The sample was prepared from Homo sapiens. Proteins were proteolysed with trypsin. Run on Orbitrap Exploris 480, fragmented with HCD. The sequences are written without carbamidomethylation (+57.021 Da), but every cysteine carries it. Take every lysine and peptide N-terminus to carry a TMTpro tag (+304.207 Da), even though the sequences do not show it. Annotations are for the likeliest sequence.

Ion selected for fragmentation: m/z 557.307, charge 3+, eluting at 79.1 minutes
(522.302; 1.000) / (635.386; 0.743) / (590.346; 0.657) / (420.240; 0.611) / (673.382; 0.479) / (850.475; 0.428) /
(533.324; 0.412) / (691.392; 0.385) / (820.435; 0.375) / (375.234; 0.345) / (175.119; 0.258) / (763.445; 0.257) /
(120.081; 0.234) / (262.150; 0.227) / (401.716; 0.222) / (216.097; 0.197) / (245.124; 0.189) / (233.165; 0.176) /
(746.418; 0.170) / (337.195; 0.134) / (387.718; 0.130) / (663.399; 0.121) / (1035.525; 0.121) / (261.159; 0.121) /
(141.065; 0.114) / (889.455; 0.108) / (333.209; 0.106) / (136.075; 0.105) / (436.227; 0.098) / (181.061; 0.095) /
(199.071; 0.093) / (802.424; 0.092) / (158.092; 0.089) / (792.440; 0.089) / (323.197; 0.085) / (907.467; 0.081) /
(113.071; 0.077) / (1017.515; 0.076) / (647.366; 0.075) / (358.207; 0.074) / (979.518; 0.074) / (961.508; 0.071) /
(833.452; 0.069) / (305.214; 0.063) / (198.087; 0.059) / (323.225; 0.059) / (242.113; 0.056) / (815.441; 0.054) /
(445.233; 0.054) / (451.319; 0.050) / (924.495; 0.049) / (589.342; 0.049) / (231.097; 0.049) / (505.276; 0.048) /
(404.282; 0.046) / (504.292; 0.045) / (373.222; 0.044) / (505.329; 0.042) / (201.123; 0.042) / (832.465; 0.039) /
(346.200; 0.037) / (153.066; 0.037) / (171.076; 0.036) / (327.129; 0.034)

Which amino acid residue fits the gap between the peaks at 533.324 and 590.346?
The match is glycine (G): gap 57.022, residue mass 57.021.

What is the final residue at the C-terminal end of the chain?
R, arginine.

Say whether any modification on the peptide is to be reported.
No modification to report.

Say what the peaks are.
  175.119 y1 +R
  262.150 y2 +S
  375.234 y3 +I
  522.302 y4 +F
  635.386 y5 +I
  763.445 y6 +Q
  850.475 y7 +S
  979.518 y8 +E
  420.240 b1 +D
  533.324 b2 +L
  590.346 b3 +G
  691.392 b4 +T
  820.435 b5 +E
  907.467 b6 +S
  1035.525 b7 +Q
  158.092 y1-NH3
  245.124 y2-NH3
  358.207 y3-NH3
  504.292 y4-H2O
  505.276 y4-NH3
  746.418 y6-NH3
  373.222 y6-H2O^2+
  832.465 y7-H2O
  833.452 y7-NH3
  961.508 y8-H2O
  673.382 b4-H2O
  802.424 b5-H2O
  889.455 b6-H2O
  1017.515 b7-H2O
  505.329 a2
  663.399 a4
  792.440 a5
  198.087 int. SQ-H2O
  201.123 int. IS
  216.097 int. SQ
  231.097 int. TE
  233.165 int. IF-CO
  261.159 int. IF
  120.081 immonium F
  305.214 whole tag

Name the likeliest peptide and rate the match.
{"DLGTESQIFISR": "almost certain, 99%"}

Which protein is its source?
Rab GDP dissociation inhibitor beta (GDI2, P50395), residues 391 to 402.